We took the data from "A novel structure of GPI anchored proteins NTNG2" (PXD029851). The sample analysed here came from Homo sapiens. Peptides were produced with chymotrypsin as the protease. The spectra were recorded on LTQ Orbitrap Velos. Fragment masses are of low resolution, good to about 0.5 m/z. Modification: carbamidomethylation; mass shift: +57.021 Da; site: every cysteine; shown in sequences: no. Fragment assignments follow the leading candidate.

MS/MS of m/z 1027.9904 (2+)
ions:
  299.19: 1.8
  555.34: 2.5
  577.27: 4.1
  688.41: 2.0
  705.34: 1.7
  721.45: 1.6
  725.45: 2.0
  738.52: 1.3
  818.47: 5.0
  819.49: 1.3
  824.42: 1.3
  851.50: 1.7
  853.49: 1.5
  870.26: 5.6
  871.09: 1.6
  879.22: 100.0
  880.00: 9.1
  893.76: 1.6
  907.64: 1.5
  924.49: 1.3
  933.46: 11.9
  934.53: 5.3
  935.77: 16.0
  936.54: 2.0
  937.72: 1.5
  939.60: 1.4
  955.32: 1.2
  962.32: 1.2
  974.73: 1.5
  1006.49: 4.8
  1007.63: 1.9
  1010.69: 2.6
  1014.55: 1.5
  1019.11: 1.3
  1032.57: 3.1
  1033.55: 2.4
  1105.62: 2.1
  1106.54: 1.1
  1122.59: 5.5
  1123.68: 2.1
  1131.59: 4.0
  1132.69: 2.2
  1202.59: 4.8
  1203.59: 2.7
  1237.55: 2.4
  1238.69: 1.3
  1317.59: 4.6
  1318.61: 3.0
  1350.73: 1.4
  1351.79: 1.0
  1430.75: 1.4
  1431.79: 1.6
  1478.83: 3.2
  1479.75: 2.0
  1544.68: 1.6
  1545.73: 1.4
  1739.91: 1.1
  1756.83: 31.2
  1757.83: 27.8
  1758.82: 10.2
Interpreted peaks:
  577.27 y6
  705.34 y7
  818.47 y8
  819.49 y8 iso1
  879.22 y17++
  924.49 b9
  933.46 y9
  934.53 y9 iso1
  935.77 y18++
  1006.49 b10-NH3
  1007.63 b10-NH3 iso1
  1032.57 y10
  1033.55 y10 iso1
  1105.62 b11-NH3
  1106.54 b11-NH3 iso1
  1122.59 b11
  1123.68 b11 iso1
  1131.59 y11
  1132.69 y11 iso1
  1202.59 y12
  1203.59 y12 iso1
  1237.55 b12
  1238.69 b12 iso1
  1317.59 y13
  1318.61 y13 iso1
  1350.73 b13
  1351.79 b13 iso1
  1478.83 b14
  1479.75 b14 iso1
  1756.83 y17
  1757.83 y17 iso1
Peptide call: NAIPDNLDAVVDLQGGGHSY
Reliability: 0.99
Alternative assignments: none close
Elemental formula: C88H135N25O32
Calculated mass: 2053.9705 Da
Mass error: -2.1 ppm
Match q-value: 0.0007
Species: Homo sapiens
Observed mass: 2053.966 Da